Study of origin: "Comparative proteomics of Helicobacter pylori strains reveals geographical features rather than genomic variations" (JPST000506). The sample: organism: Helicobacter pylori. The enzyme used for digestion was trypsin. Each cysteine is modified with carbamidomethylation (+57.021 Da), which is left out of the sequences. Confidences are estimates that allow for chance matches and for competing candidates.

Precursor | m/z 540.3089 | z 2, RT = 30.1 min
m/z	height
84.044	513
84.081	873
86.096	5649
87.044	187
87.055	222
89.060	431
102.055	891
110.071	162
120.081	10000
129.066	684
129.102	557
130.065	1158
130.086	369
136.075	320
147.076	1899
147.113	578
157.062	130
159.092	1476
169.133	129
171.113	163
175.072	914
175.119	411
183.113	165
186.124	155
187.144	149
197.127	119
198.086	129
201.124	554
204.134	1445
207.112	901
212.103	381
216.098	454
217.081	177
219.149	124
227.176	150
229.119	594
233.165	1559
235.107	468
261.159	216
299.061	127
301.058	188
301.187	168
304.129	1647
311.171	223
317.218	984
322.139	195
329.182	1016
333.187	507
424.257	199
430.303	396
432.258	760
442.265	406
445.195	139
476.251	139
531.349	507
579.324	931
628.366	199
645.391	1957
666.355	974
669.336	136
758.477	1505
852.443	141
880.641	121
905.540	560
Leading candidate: SSFINTLLGK, probability 0.99
Chemical formula: C49H82N12O15; Calculated monoisotopic mass: 1078.6023 Da; Cleavages seen: 8 of 9; Protein: Probable GTP-binding protein EngB (engB, O26087); Protein's organism: Helicobacter pylori; Precursor neutral mass: 1078.603 Da
Peak labels: 147.113 (y1+ +K); 204.134 (y2+ +G); 317.218 (y3+ +L); 430.303 (y4+ +L); 531.349 (y5+ +T); 645.391 (y6+ +N); 758.477 (y7+ +I); 905.540 (y8+ +F); 175.072 (b2+ +SS); 322.139 (b3+ +F); 129.102 (y1-H2O+); 130.086 (y1-NH3+); 186.124 (y2-H2O+); 628.366 (y6-NH3+); 157.062 (b2-H2O+); 304.129 (b3-H2O+); 147.076 (a2+); 171.113 (internal-LG); 198.086 (internal-NT-H2O); 207.112 (internal-SF-CO); 216.098 (internal-NT); 227.176 (internal-LL); 233.165 (internal-FI-CO); 235.107 (internal-SF); 261.159 (internal-FI); 311.171 (internal-INT-H2O); 329.182 (internal-INT); 442.265 (internal-INTL); 476.251 (internal-FINT); 84.081 (Imm-K-NH3); 86.096 (Imm-L/I); 87.055 (Imm-N); 120.081 (Imm-F)